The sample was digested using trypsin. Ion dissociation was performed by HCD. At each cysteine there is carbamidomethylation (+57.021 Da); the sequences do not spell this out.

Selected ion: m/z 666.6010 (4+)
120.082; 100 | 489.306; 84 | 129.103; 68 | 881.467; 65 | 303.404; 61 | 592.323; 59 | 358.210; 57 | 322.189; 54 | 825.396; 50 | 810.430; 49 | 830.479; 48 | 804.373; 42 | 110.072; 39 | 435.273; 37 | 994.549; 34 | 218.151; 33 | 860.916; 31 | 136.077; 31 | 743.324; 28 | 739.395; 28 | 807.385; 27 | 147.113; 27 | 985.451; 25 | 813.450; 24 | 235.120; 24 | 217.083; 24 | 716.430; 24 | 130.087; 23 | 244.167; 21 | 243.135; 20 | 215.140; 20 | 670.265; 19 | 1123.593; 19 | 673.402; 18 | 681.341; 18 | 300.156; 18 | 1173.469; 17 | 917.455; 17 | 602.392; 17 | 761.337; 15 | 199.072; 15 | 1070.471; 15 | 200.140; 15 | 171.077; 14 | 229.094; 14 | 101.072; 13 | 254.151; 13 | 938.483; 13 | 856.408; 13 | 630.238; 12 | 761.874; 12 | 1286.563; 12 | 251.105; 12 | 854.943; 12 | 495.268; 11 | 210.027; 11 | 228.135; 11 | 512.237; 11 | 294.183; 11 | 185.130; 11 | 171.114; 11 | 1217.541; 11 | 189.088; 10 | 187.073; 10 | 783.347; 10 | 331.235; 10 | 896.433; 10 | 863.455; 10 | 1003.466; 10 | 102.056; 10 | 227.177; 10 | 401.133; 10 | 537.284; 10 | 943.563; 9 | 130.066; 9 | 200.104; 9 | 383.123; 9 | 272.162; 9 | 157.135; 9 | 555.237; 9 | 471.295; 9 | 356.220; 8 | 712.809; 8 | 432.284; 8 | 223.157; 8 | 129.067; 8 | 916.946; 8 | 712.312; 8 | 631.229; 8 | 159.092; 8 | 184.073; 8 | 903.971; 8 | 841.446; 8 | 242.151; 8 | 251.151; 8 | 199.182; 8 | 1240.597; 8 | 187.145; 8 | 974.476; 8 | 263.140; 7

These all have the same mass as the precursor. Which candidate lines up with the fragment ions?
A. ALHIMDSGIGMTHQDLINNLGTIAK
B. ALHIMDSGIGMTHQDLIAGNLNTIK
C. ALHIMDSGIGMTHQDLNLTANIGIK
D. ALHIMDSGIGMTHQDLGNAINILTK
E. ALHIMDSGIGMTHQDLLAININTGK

A; ALHIMDSGIGMTHQDLINNLGTIAK.

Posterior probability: 99%
Assigned peaks: 101.072 is immonium Q, 110.072 is immonium H, 129.103 is y1-H2O, 130.087 is y1-NH3, 147.113 is y1, 157.135 is a2, 185.130 is b2, 200.140 is y2-H2O, 218.151 is y2, 228.135 is GIG internal, 254.151 is LGT-H2O internal, 272.162 is LGT internal, 322.189 is b3, 331.235 is y3, 432.284 is y4, 435.273 is b4, 471.295 is y5-H2O, 489.306 is y5, 602.392 is y6, 681.341 is b6, 716.430 is y7, 804.373 is b15++, 807.385 is b8-H2O, 813.450 is y8-NH3, 825.396 is b8, 830.479 is y8, 854.943 is y16-NH3++, 860.916 is b16++, 863.455 is y16++, 917.455 is b17++, 938.483 is b9, 943.563 is y9, 974.476 is b18++